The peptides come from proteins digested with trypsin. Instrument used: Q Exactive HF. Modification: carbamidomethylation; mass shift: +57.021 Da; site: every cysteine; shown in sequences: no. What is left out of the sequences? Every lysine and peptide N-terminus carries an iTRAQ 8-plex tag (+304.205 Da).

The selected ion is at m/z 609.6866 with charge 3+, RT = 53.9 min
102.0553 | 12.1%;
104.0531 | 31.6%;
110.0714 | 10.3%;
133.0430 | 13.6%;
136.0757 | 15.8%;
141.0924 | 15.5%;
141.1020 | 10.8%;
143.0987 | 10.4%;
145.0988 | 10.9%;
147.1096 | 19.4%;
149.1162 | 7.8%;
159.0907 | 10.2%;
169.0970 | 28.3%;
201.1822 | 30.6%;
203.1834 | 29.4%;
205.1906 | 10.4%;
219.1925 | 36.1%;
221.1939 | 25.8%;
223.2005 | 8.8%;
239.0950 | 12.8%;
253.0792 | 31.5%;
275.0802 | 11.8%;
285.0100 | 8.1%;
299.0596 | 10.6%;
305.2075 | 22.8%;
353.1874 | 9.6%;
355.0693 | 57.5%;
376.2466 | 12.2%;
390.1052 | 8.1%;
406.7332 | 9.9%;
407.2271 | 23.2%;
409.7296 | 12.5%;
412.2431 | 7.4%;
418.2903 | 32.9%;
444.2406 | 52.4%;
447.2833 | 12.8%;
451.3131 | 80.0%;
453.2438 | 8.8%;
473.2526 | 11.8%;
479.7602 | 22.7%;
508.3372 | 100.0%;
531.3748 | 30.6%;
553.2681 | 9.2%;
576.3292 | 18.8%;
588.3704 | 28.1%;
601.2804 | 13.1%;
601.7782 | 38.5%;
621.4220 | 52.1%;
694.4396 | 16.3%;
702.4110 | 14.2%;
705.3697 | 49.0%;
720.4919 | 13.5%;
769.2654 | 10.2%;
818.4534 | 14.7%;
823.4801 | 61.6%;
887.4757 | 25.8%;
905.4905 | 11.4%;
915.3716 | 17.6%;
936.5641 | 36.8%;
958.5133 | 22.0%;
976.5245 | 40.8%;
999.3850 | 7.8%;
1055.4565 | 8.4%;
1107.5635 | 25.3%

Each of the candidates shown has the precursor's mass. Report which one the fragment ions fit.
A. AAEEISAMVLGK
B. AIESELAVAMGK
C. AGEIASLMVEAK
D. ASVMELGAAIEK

Choose A, AAEEISAMVLGK. Count of matched b and y ions: 12 for A, 3 for B, 2 for C and 2 for D.

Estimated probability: 0.99
Annotated peaks:
451.31,y1
508.34,y2
621.42,y3
720.49,y4
376.25,b1
447.28,b2
576.33,b3
705.37,b4
818.45,b5
905.49,b6
976.52,b7
1107.56,b8
887.48,b6-H2O
958.51,b7-H2O
102.06,imm(E)
104.05,imm(M)